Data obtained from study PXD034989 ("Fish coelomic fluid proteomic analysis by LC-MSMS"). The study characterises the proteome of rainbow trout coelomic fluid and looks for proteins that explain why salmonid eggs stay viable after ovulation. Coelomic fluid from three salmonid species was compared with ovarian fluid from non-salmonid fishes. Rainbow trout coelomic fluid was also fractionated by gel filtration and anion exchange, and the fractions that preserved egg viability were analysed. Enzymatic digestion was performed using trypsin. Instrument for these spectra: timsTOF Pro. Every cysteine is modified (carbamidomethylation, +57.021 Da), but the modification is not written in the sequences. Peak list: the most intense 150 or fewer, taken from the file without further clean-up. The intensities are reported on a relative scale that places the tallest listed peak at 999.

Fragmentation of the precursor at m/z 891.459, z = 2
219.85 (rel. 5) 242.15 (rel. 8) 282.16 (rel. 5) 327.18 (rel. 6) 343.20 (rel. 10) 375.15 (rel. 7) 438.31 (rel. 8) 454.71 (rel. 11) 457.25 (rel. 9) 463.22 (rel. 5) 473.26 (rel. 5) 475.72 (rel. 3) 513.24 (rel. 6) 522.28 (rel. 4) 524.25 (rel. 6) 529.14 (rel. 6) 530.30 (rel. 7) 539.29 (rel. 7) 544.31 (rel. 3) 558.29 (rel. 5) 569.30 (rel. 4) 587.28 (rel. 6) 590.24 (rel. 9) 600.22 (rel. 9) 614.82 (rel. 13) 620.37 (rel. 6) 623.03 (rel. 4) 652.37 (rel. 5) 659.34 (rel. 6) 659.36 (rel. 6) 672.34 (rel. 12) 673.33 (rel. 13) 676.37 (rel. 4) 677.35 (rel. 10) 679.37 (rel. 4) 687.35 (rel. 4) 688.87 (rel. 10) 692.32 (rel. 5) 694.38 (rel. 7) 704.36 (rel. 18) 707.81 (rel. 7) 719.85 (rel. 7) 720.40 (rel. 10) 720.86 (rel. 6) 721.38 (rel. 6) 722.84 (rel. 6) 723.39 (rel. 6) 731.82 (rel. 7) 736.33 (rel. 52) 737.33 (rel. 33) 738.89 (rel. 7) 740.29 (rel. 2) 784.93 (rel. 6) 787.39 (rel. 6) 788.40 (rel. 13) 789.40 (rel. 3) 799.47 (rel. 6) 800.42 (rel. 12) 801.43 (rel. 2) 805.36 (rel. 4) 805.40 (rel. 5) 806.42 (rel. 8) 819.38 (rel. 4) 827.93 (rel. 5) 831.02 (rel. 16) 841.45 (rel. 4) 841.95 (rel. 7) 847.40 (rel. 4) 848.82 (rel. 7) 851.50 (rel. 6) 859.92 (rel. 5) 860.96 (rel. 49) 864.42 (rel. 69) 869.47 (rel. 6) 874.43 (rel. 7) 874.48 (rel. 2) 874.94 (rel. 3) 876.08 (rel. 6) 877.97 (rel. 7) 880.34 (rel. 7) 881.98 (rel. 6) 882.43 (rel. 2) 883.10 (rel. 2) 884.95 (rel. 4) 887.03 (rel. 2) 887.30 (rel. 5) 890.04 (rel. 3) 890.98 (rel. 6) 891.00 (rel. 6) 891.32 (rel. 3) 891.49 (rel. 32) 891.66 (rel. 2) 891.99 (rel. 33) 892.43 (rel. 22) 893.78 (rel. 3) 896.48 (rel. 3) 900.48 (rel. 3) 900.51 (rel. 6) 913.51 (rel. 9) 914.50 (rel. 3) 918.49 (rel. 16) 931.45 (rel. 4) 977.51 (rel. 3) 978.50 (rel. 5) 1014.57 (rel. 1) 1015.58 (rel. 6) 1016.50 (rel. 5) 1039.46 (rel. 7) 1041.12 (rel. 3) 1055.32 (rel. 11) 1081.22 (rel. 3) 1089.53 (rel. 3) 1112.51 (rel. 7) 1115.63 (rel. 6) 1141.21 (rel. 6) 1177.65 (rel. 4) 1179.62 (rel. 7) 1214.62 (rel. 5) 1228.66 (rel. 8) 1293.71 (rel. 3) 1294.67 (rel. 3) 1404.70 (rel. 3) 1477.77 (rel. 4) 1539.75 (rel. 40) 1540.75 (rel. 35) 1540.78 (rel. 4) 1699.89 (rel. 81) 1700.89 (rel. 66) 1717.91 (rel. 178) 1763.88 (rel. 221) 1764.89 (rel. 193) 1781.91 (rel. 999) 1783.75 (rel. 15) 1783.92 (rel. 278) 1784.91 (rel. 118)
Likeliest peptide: QLTFDVTLKPM(+15.99)ETSR
Confidence in the match: 60%
Not ruled out: anything else (prob. 40%)
Labelled peaks: 242.15 b2 | 343.20 b3 | 587.28 b5-H2O | 672.34 y6-CH4SO | 676.37 a6 | 687.35 b6-NH3 | 704.36 b6 | 736.33 y6 | 737.33 y6 iso1 | 787.39 b7-H2O | 788.40 b7-NH3 | 789.40 b7-NH3 iso1 | 805.40 b7 | 847.40 y7-NH3 | 864.42 y7 | 900.48 b8-H2O | 913.51 y8-CH4SO | 918.49 b8 | 977.51 y8 | 1177.65 y10 | 1540.78 y13 | 1781.91 p